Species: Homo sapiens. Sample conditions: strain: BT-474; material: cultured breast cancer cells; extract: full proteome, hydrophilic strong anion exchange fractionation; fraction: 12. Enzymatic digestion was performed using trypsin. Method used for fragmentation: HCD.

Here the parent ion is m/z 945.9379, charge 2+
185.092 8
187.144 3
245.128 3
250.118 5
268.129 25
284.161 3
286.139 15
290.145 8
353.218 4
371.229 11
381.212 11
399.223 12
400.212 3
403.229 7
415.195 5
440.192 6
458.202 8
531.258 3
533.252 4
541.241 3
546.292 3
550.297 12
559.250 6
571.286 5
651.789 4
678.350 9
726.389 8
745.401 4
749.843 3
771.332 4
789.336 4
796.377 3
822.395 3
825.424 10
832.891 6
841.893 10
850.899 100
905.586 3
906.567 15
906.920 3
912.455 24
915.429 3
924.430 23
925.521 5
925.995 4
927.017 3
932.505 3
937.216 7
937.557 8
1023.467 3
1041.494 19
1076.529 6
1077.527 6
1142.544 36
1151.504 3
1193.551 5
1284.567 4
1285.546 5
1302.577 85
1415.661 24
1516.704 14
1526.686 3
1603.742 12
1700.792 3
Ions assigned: 850.899 = y14^2+ | 1302.577 = y10 | 1142.544 = y9 | 268.129 = internal-PST-H2O | 1415.661 = y11 | 912.455 = y7 | 1041.494 = y8 | 286.139 = internal-PST | 1516.704 = y12 | 550.297 = y4 | 1603.742 = y13 | 399.223 = internal-PSTI | 841.893 = y14-H2O^2+ | 825.424 = y6 | 678.350 = y5 | 458.202 = b4-H2O | 185.092 = internal-PS | 290.145 = y2 | 403.229 = y3 | 559.250 = internal-PSTIC(cam) | 571.286 = b5-H2O | 1285.546 = y10-NH3 | 1284.567 = y10-H2O | 651.789 = y10^2+ | 1700.792 = y14
Candidate: (carb)-FPSTIC(cam)TESFQFLDR - 99%
Modified residues: carbamylation on the N-terminus and carbamidomethylation on C6 | Error: -0.3 ppm | Intensity explained: 70% | Backbone bonds with an ion: 13 of 14 | Protein match: General transcription factor 3C polypeptide 1 (GTF3C1, Q12789) | Protein's organism: Homo sapiens | Neutral mass: 1889.861 Da | Residues the ladder does not order: D14-R15